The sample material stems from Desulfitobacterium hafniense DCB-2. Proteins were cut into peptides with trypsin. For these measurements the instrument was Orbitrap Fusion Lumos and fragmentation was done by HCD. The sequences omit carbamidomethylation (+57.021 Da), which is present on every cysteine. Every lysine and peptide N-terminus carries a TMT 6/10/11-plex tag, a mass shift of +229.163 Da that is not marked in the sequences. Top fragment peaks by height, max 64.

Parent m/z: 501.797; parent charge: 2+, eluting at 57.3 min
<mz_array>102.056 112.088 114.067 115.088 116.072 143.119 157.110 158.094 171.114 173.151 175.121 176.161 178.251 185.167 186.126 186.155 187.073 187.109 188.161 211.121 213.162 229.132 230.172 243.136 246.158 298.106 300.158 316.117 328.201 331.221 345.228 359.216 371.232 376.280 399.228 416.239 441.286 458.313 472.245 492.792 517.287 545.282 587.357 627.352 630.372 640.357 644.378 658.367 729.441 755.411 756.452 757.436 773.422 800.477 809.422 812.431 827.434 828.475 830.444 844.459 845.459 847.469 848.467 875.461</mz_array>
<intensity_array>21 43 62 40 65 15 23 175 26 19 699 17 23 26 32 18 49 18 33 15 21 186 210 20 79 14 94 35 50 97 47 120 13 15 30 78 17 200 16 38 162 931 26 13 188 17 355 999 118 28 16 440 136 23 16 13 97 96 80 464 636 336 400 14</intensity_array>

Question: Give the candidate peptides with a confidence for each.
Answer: EGELVAR (confidence 0.99)

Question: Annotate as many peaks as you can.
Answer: 658.367 (b4) | 545.282 (b3) | 175.121 (y1) | 757.436 (b5) | 644.378 (y6) | 230.172 (tag ion) | 458.313 (y4) | 630.372 (a4) | 229.132 (y2-NH3) | 158.094 (y1-NH3) | 517.287 (a3) | 359.216 (b1) | 729.441 (a5) | 331.221 (a1) | 828.475 (b6) | 300.158 (internal GEL) | 246.158 (y2) | 416.239 (b2) | 328.201 (y3-NH3) | 187.073 (internal GE) | 345.228 (y3) | 112.088 (imm(R-NH3)) | 492.792 (p-H2O++) | 399.228 (internal GELV) | 587.357 (y5) | 185.167 (internal LV-CO) | 171.114 (internal VA) | 157.110 (y1-H2O) | 800.477 (a6) | 213.162 (internal LV) | 102.056 (imm(E)) | 243.136 (internal EL) | 441.286 (y4-NH3) | 640.357 (b4-H2O) | 143.119 (internal VA-CO) | 627.352 (y6-NH3)

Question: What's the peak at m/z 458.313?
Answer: The peak at m/z 458.313 belongs to y4, i.e. the last 4 residues (LVAR), charge 1+.

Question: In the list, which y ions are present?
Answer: y1, y2, y3, y4, y5 and y6.

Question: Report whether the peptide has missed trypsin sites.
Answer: Count: 0.